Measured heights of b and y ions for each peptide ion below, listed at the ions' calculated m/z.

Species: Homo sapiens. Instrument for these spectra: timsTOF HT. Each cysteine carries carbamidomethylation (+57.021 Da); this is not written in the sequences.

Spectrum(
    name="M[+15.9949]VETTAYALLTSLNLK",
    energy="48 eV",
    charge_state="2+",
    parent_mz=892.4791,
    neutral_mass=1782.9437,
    msms=[
    (247.111,50,"b(2)"),
    (260.197,34,"y(2)"),
    (374.240,66,"y(3)"),
    (376.154,80,"b(3)"),
    (477.201,55,"b(4)"),
    (487.324,48,"y(4)"),
    (574.356,75,"y(5)"),
    (578.249,17,"b(5)"),
    (649.286,85,"b(6)"),
    (675.404,52,"y(6)"),
    (788.488,98,"y(7)"),
    (812.349,20,"b(7)"),
    (883.387,15,"b(8)"),
    (901.572,70,"y(8)"),
    (972.609,100,"y(9)"),
    (996.471,14,"b(9)"),
    (1109.555,16,"b(10)"),
    (1135.672,60,"y(10)"),
    (1206.709,28,"y(11)"),
    (1307.757,47,"y(12)"),
    (1408.805,39,"y(13)"),
    (1537.847,31,"y(14)")
]
)

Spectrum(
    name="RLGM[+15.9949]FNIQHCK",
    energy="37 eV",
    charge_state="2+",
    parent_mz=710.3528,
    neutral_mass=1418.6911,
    msms=[
    (307.143,69,"y(2)"),
    (474.249,100,"b(4)"),
    (572.261,71,"y(4)"),
    (685.345,72,"y(5)"),
    (735.361,73,"b(6)"),
    (848.445,75,"b(7)"),
    (1113.562,40,"b(9)")
]
)

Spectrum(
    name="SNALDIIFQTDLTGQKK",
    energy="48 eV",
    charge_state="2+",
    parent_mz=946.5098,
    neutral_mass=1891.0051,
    msms=[
    (273.119,100,"b(3)"),
    (275.208,14,"y(2)"),
    (386.203,41,"b(4)"),
    (460.288,40,"y(4)"),
    (501.230,69,"b(5)"),
    (561.336,29,"y(5)"),
    (614.314,37,"b(6)"),
    (674.420,31,"y(6)"),
    (727.398,24,"b(7)"),
    (789.446,19,"y(7)"),
    (874.467,15,"b(8)"),
    (890.494,21,"y(8)"),
    (1002.525,20,"b(9)"),
    (1018.553,37,"y(9)"),
    (1165.621,37,"y(10)"),
    (1278.705,42,"y(11)"),
    (1391.789,17,"y(12)"),
    (1506.816,9,"y(13)")
]
)

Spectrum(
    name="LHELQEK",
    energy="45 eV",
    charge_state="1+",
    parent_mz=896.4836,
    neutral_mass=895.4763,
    msms=[
    (251.150,96,"b(2)"),
    (276.155,53,"y(2)"),
    (380.193,47,"b(3)"),
    (493.277,100,"b(4)"),
    (517.298,40,"y(4)"),
    (621.336,58,"b(5)"),
    (646.341,58,"y(5)"),
    (750.378,49,"b(6)"),
    (783.400,37,"y(6)")
]
)

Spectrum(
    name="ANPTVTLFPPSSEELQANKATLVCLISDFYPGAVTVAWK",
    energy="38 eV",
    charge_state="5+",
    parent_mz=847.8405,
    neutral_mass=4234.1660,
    msms=[
    (333.192,27,"y(2)"),
    (404.229,37,"y(3)"),
    (464.766,100,"y(9)^2"),
    (503.298,30,"y(4)"),
    (546.298,16,"y(10)^2"),
    (604.345,33,"y(5)"),
    (703.414,17,"y(6)"),
    (774.451,32,"y(7)"),
    (831.472,58,"y(8)"),
    (928.525,49,"y(9)"),
    (963.495,35,"y(17)^2"),
    (1070.561,38,"y(19)^2"),
    (1440.716,22,"y(13)"),
    (1441.752,22,"b(27)^2")
]
)

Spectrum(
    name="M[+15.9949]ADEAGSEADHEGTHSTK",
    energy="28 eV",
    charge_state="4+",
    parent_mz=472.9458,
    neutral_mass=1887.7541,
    msms=[
    (334.107,57,"b(3)"),
    (335.193,33,"y(3)"),
    (463.149,29,"b(4)"),
    (506.228,100,"y(9)^2"),
    (541.747,39,"y(10)^2"),
    (591.208,39,"b(6)"),
    (606.268,89,"y(11)^2"),
    (630.321,36,"y(6)"),
    (649.784,80,"y(12)^2"),
    (678.295,46,"y(13)^2"),
    (759.363,38,"y(7)"),
    (896.422,45,"y(8)")
]
)

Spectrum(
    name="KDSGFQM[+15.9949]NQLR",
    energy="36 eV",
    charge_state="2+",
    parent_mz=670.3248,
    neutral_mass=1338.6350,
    msms=[
    (288.203,31,"y(2)"),
    (331.161,61,"b(3)"),
    (388.183,40,"b(4)"),
    (416.262,67,"y(3)"),
    (530.305,32,"y(4)"),
    (535.251,100,"b(5)"),
    (663.310,29,"b(6)"),
    (677.340,40,"y(5)"),
    (805.398,83,"y(6)"),
    (810.345,39,"b(7)"),
    (924.388,59,"b(8)"),
    (952.467,55,"y(7)"),
    (1009.488,30,"y(8)"),
    (1052.447,56,"b(9)"),
    (1096.520,91,"y(9)"),
    (1165.531,37,"b(10)"),
    (1211.547,63,"y(10)")
]
)

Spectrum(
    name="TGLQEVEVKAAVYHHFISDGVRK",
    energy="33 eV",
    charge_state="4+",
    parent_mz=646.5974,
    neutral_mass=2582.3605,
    msms=[
    (272.160,17,"b(3)"),
    (400.219,15,"b(4)"),
    (402.282,28,"y(3)"),
    (459.304,27,"y(4)"),
    (461.261,53,"y(8)^2"),
    (492.772,29,"b(9)^2"),
    (528.290,20,"b(10)^2"),
    (529.262,30,"b(5)"),
    (529.791,52,"y(9)^2"),
    (563.809,47,"b(11)^2"),
    (574.331,24,"y(5)"),
    (598.320,80,"y(10)^2"),
    (628.330,42,"b(6)"),
    (661.363,28,"y(6)"),
    (679.852,17,"y(11)^2"),
    (729.386,11,"y(12)^2"),
    (757.373,27,"b(7)"),
    (763.404,44,"b(14)^2"),
    (764.905,13,"y(13)^2"),
    (774.447,100,"y(7)"),
    (800.423,29,"y(14)^2"),
    (856.441,17,"b(8)"),
    (864.471,23,"y(15)^2"),
    (914.005,27,"y(16)^2"),
    (921.515,71,"y(8)"),
    (978.526,35,"y(17)^2"),
    (1028.060,34,"y(18)^2"),
    (1058.574,29,"y(9)"),
    (1092.582,74,"y(19)^2"),
    (1126.610,18,"b(11)"),
    (1156.611,22,"y(20)^2"),
    (1195.633,17,"y(10)"),
    (1358.696,15,"y(11)")
]
)

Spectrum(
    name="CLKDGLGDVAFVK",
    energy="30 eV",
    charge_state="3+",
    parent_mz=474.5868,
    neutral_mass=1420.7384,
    msms=[
    (274.122,53,"b(2)"),
    (464.287,100,"y(4)"),
    (563.355,58,"y(5)"),
    (574.819,77,"y(11)^2"),
    (678.382,68,"y(6)"),
    (735.404,44,"y(7)"),
    (859.398,65,"b(8)"),
    (958.466,48,"b(9)"),
    (1029.503,36,"b(10)")
]
)

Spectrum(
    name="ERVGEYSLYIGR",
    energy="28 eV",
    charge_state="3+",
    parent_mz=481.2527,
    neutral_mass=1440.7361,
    msms=[
    (345.224,22,"y(3)"),
    (385.219,14,"b(3)"),
    (442.241,20,"b(4)"),
    (508.288,100,"y(4)"),
    (571.283,17,"b(5)"),
    (621.372,41,"y(5)"),
    (708.404,19,"y(6)"),
    (734.347,18,"b(6)"),
    (821.379,11,"b(7)"),
    (934.463,18,"b(8)")
]
)

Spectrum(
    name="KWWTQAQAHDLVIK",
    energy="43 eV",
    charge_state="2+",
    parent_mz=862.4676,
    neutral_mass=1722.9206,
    msms=[
    (315.182,33,"b(2)"),
    (359.265,60,"y(3)"),
    (472.349,69,"y(4)"),
    (501.261,100,"b(3)"),
    (587.376,81,"y(5)"),
    (602.309,32,"b(4)"),
    (795.472,48,"y(7)"),
    (801.404,45,"b(6)"),
    (923.531,38,"y(8)"),
    (929.463,58,"b(7)"),
    (994.568,37,"y(9)"),
    (1000.500,53,"b(8)"),
    (1122.627,31,"y(10)"),
    (1223.674,66,"y(11)")
]
)

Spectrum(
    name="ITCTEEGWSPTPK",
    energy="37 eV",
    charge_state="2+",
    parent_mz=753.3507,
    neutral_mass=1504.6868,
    msms=[
    (244.166,100,"y(2)"),
    (345.213,35,"y(3)"),
    (375.170,27,"b(3)"),
    (442.266,22,"y(4)"),
    (476.217,26,"b(4)"),
    (529.298,70,"y(5)"),
    (605.260,17,"b(5)"),
    (715.377,36,"y(6)"),
    (734.303,33,"b(6)"),
    (772.399,45,"y(7)"),
    (791.324,17,"b(7)"),
    (901.441,29,"y(8)"),
    (977.403,37,"b(8)"),
    (1030.484,33,"y(9)"),
    (1064.435,28,"b(9)"),
    (1131.532,22,"y(10)"),
    (1291.562,29,"y(11)"),
    (1392.610,27,"y(12)")
]
)